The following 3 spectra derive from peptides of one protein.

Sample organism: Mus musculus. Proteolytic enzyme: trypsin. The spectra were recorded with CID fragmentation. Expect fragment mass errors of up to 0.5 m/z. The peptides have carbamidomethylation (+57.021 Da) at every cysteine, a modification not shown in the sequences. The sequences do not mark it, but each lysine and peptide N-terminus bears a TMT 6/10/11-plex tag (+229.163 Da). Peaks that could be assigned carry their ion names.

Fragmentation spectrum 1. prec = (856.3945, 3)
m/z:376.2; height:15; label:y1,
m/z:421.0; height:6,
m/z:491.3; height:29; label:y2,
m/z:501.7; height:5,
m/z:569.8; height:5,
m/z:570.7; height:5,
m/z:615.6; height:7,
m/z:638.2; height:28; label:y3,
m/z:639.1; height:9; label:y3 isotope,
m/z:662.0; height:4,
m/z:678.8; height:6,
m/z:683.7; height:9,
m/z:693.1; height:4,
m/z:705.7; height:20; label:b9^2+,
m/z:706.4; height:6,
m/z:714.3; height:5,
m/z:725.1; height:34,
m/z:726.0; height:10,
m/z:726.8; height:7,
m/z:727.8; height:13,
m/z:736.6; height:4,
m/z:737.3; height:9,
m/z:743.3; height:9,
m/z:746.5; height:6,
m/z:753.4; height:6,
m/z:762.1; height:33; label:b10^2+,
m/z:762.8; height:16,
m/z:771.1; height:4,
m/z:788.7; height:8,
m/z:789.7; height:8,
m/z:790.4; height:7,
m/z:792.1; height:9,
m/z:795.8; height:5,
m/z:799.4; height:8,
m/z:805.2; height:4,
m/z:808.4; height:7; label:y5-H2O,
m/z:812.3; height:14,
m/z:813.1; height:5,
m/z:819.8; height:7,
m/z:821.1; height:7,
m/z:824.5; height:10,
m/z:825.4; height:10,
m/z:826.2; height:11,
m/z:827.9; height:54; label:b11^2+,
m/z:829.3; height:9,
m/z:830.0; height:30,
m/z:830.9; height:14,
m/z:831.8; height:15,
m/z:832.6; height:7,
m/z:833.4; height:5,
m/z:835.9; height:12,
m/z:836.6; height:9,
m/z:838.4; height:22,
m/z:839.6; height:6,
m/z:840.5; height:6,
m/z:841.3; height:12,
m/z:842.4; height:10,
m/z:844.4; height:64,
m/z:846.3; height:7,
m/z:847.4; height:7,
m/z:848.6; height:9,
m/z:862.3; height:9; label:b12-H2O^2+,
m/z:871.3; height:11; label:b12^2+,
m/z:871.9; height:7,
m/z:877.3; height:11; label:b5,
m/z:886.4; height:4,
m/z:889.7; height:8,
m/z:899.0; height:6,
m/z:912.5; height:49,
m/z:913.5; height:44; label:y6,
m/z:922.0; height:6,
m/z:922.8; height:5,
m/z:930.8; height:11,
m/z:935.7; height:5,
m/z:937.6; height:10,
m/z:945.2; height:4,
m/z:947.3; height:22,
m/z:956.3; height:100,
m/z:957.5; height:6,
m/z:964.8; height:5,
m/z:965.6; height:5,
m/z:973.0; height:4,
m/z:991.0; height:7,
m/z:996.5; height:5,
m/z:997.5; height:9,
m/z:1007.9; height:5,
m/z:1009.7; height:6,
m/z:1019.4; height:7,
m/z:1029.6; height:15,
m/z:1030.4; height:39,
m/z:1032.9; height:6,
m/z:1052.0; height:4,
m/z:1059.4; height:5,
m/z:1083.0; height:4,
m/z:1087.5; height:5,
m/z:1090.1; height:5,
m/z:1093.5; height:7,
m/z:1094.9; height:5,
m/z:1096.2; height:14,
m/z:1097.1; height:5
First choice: EGDCWICMELMSTSFDK (high)

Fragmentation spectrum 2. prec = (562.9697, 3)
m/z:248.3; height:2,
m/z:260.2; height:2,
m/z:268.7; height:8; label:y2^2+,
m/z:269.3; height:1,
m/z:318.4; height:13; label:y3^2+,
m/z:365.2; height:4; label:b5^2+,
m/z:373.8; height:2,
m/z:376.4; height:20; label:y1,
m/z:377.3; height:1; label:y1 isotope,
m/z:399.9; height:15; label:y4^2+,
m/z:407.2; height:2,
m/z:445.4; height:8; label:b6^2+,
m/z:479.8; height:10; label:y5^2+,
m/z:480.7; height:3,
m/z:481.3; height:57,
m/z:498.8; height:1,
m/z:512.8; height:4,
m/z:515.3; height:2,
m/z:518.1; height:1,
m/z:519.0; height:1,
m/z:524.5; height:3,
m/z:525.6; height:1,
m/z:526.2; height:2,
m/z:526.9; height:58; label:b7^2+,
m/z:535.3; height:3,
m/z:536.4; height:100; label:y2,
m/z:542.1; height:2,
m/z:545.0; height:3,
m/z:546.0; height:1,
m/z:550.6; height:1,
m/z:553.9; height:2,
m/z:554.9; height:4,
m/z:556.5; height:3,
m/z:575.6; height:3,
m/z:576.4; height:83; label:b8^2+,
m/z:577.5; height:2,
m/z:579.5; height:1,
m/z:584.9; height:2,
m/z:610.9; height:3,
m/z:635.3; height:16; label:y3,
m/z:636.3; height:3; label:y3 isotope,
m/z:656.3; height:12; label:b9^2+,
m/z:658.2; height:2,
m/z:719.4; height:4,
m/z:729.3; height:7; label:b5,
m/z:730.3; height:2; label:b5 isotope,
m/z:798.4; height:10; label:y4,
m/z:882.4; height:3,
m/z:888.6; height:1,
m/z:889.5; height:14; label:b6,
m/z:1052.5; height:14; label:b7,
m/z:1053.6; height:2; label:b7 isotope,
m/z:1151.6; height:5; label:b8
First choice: TVEVACYVCK (high)

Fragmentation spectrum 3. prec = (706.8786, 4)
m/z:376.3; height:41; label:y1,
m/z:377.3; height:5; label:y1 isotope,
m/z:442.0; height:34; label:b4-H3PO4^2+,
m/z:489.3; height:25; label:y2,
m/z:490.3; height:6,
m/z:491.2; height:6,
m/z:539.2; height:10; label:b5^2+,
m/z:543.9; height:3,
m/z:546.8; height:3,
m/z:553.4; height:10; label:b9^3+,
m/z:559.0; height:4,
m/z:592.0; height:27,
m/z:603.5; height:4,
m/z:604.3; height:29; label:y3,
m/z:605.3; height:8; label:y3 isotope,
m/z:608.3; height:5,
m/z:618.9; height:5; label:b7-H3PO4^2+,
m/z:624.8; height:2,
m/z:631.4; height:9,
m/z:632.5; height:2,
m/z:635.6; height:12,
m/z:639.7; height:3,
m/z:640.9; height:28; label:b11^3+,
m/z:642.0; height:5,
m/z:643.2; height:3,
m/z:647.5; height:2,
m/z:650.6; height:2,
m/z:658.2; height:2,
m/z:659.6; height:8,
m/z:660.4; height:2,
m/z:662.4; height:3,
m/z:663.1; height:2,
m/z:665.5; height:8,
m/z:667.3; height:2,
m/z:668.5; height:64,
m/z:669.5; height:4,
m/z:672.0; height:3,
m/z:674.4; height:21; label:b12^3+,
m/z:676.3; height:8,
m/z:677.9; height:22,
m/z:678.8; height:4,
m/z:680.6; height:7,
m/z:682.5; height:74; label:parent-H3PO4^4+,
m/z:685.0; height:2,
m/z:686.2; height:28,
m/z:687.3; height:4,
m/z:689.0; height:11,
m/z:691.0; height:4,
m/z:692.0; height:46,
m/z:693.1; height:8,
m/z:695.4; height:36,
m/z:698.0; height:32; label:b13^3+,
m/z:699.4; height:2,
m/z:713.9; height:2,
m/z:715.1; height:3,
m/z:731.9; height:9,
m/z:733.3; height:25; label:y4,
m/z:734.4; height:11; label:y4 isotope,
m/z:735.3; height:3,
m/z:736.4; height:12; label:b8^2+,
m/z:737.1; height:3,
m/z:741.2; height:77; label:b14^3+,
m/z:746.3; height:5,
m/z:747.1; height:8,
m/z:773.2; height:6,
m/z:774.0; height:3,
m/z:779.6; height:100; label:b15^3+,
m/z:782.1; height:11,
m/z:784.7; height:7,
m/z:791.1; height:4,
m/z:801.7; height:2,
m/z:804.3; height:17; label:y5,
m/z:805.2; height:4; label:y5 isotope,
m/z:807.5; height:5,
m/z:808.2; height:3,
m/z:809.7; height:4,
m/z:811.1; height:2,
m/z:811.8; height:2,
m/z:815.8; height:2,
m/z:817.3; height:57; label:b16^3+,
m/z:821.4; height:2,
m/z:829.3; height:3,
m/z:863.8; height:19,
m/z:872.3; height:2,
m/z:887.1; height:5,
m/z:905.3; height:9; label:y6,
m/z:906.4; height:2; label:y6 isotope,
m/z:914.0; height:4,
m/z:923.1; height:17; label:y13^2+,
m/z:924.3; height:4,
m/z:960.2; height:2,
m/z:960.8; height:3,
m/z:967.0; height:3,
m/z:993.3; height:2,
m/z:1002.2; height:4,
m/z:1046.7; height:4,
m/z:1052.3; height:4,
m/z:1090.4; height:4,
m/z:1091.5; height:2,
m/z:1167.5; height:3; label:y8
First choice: LKIS[Phospho]PEQHWDFTAEDLK (high)

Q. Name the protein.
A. Dual specificity mitogen-activated protein kinase kinase 4 (Map2k4, P47809).

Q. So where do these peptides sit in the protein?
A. LKISPEQHWDFTAEDLK (85-101), EGDCWICMELMSTSFDK (169-185), TVEVACYVCK (372-381).

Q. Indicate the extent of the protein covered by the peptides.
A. The protein has 397 residues and they cover 44 of them (11%).